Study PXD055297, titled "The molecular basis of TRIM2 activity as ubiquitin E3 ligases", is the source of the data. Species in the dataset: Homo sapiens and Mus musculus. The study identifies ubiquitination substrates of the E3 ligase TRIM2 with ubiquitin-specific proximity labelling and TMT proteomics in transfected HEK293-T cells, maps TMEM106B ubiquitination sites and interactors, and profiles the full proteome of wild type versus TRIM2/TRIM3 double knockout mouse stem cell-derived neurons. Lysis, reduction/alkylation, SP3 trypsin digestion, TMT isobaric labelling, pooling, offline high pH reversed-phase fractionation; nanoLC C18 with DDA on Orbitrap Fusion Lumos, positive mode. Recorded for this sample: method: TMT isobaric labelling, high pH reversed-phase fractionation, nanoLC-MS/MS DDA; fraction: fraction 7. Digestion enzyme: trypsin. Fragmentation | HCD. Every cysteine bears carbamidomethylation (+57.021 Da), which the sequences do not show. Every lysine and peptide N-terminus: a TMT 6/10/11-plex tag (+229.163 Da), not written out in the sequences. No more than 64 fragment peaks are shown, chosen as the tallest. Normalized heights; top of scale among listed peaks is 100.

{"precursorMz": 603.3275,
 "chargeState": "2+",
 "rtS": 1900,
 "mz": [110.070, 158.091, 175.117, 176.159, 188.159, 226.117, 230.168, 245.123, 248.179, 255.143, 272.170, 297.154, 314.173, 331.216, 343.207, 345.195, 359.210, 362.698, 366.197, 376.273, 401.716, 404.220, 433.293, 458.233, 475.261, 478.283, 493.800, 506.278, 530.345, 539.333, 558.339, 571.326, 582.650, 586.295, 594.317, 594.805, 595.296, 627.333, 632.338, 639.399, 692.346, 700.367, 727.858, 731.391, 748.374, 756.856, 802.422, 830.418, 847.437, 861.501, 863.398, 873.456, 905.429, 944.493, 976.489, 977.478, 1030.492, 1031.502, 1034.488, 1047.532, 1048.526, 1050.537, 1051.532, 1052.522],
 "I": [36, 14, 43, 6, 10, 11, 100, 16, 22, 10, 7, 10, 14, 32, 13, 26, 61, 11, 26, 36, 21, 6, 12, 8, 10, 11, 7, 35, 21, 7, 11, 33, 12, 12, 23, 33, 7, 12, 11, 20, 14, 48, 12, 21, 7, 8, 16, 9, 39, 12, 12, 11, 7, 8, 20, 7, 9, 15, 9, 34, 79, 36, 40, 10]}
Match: EFPQAAASR, firm, 99%
Chemical formula: C50[13C]4H85N14[15N]O16
Mass error: +0.1 ppm
Protein: Protein crumbs homolog 2 (Crb2, Q80YA8)
Residues: 961-969
Taxon: Mus musculus
Marked peaks: intact tag at 230.168, b1 at 359.210, y7 at 700.367, y1 at 175.117, y8 at 847.437, b2 at 506.278, prec-NH3(2+) at 594.805, a1 at 331.216, prec-H2O(2+) at 594.317, b4 at 731.391, b5 at 802.422, y2-NH3 at 245.123, y1-NH3 at 158.091, y6-NH3 at 586.295, a2 at 478.283, b6 at 873.456, internal PQA at 297.154, y5 at 475.261, y8-NH3 at 830.418, y5-NH3 at 458.233, b7 at 944.493, y4 at 404.220